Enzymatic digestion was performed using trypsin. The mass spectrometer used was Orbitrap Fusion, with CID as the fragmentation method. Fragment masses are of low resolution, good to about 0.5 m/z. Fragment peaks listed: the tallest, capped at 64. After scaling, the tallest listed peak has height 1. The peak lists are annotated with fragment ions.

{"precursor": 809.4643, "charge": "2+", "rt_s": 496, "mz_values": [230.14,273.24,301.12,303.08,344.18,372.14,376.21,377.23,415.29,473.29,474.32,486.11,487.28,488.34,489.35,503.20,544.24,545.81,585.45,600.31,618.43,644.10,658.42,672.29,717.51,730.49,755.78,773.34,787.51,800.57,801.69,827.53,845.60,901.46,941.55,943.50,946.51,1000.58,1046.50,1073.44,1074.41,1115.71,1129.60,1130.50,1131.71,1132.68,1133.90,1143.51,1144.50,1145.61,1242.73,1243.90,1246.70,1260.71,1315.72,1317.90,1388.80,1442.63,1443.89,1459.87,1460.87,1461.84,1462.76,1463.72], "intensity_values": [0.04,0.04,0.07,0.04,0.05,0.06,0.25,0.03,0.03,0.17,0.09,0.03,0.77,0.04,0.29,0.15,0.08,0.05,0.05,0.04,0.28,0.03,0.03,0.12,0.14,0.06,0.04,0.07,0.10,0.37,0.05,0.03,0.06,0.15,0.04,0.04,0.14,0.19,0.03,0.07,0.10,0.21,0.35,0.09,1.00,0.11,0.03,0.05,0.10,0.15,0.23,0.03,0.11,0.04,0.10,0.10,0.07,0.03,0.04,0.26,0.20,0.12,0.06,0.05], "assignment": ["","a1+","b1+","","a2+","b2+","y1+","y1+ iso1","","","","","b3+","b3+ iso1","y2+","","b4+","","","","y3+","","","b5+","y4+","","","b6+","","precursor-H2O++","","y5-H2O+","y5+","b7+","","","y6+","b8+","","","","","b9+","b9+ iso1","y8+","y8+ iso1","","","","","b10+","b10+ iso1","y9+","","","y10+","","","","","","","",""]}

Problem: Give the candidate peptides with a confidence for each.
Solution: (+229.16)-AADGQTQVEIK(+229.16), probability 99%